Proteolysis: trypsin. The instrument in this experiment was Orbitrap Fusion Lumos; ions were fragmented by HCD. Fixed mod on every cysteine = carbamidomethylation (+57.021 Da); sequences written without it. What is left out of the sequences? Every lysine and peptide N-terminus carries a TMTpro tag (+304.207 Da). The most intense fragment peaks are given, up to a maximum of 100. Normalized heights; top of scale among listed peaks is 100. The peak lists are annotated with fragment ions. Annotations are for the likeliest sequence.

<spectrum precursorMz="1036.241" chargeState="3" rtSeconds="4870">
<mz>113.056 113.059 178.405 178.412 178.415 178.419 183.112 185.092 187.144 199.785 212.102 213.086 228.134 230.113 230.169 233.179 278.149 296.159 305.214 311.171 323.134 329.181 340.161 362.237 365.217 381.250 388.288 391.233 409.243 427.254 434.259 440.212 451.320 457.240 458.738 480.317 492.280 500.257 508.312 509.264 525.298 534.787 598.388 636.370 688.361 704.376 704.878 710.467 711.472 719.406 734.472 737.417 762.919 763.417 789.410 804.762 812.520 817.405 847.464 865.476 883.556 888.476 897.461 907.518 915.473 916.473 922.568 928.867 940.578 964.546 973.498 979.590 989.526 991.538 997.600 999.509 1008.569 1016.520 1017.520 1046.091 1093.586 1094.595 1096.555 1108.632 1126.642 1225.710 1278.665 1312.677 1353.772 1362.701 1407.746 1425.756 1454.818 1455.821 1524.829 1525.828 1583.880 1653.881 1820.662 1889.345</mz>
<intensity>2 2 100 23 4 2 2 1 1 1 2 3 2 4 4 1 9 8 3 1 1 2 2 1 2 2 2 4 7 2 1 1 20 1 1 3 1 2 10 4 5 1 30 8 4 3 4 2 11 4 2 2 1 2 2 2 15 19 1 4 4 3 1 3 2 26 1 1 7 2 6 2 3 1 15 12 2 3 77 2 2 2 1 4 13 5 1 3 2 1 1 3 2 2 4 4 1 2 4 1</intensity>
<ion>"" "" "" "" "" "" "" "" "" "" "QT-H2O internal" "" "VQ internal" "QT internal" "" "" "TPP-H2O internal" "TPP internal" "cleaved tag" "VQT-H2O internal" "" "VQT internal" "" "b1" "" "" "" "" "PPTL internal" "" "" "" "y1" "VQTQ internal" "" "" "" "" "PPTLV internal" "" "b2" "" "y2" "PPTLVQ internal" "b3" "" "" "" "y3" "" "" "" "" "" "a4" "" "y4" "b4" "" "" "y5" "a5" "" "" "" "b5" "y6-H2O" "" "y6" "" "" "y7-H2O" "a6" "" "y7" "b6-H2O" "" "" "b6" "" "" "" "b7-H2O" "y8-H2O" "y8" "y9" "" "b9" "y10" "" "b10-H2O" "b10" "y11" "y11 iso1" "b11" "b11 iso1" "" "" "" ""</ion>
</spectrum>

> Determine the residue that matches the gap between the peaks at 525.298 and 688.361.
Subtraction gives 163.063, which matches the residue mass of tyrosine (Y) (163.063).

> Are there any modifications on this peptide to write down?
No modification to report.

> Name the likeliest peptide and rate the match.
GYYEVTPPTLVQTQVEGGATLFK
Confidence: 0.99
Lower-ranked matches: none

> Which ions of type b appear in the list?
b1, b2, b3, b4, b5, b6, b9, b10 and b11.